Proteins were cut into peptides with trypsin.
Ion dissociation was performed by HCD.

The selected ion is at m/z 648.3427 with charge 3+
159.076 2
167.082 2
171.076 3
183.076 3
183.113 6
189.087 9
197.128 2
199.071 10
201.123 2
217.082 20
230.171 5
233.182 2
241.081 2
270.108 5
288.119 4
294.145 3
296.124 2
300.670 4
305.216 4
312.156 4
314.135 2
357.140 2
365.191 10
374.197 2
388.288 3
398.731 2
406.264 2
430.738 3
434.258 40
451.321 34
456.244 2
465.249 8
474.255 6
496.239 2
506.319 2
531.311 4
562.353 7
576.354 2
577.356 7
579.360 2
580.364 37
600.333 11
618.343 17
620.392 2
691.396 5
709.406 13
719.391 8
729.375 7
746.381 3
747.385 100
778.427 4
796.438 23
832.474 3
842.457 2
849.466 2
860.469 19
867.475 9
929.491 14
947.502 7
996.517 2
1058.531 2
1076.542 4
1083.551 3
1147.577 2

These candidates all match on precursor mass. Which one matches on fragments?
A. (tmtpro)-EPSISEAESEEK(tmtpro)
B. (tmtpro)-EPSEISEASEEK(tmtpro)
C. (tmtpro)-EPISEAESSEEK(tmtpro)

Pick B, (tmtpro)-EPSEISEASEEK(tmtpro).

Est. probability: 99%
Ions assigned:
int. AS 159.076
int. IS-H2O 183.113
int. SE-CO 189.087
int. SE-H2O 199.071
int. IS 201.123
int. SE 217.082
int. SEA-H2O 270.108
int. SEA 288.119
int. PSE-H2O 296.124
cleaved tag 305.216
int. PSE 314.135
a1 406.264
b1 434.258
y1 451.321
b2 531.311
y2-H2O 562.353
y2 580.364
b3-H2O 600.333
b3 618.343
y3-H2O 691.396
y3 709.406
a4 719.391
b4-H2O 729.375
y11-H2O^2+ 746.381
b4 747.385
y4-H2O 778.427
y4 796.438
a5 832.474
b5-H2O 842.457
y5-H2O 849.466
b5 860.469
y5 867.475
b6-H2O 929.491
b6 947.502
y6 996.517
b7-H2O 1058.531
b7 1076.542
y7 1083.551
b8 1147.577